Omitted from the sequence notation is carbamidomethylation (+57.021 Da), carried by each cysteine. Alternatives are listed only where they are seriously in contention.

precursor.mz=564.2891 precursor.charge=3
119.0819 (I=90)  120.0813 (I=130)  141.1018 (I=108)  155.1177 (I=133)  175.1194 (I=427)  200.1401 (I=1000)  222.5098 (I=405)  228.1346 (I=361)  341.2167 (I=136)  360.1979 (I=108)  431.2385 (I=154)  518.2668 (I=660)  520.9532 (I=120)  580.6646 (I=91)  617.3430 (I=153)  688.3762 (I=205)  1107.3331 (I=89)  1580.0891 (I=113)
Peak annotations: y1 (175.1194); y3 (360.1979); y4 (431.2385); y5 (518.2668); y6 (617.3430); y7 (688.3762); b2 (228.1346); b3 (341.2167); a2 (200.1401)
Proposed peptide: NLLTCATQTAVSAANR (confidence 0.99)
Modifications: only the fixed ones
Molecular formula: C68H119N23O25S
Theoretical neutral mass: 1689.8468 Da
Mass error: -0.8 ppm
Explained intensity: 71%
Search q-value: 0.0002
Taxon: Sordaria macrospora

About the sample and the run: Material from Sordaria macrospora was analysed. Sample conditions: material: mycelium, biotin affinity-enriched proteins; medium: Biomalt maize medium. For digestion, trypsin was used. For these measurements the instrument was Q Exactive HF. These are deconvoluted peaks, so an ion of higher charge, the precursor included, can appear at its 1+ m/z.